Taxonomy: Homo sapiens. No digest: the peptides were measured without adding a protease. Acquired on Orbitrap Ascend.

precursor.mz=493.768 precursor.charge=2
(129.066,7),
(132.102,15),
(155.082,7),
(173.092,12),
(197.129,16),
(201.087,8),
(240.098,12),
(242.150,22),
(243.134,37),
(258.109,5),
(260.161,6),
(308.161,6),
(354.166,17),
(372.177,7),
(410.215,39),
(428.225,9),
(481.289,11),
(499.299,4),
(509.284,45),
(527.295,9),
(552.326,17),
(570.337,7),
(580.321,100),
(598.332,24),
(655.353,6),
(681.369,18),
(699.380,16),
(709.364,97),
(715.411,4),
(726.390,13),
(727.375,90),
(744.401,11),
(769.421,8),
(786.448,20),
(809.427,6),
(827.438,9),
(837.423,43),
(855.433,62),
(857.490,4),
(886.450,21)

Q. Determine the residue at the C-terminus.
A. Residue: leucine or isoleucine (L/I).

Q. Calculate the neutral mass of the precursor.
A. Take the m/z, subtract 1.00728, multiply what remains by 2, and you get 985.521 Da.

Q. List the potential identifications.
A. EAAGLREQL
Estimated probability: 0.95

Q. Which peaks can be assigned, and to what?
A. 580.321 (b6-H2O), 709.364 (b7-H2O), 727.375 (b7), 855.433 (b8), 837.423 (b8-H2O), 243.134 (y2-NH3), 598.332 (b6), 242.150 (y2-H2O), 786.448 (y7), 699.380 (a7), 132.102 (y1), 240.098 (int. EQ-H2O), 173.092 (a2), 827.438 (a8), 527.295 (y4-H2O), 201.087 (b2), 769.421 (y7-NH3), 372.177 (y3-NH3), 570.337 (a6), 129.066 (int. AG), 260.161 (y2), 258.109 (int. EQ), 715.411 (y6), 857.490 (y8)

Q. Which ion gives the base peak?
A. m/z 580.321, ion b6-H2O, the first 6 residues (EAAGLR), charge 1+ after loss of water.

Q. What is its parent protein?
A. Myosin-14 (MYH14, Q7Z406), residues 1361 to 1369.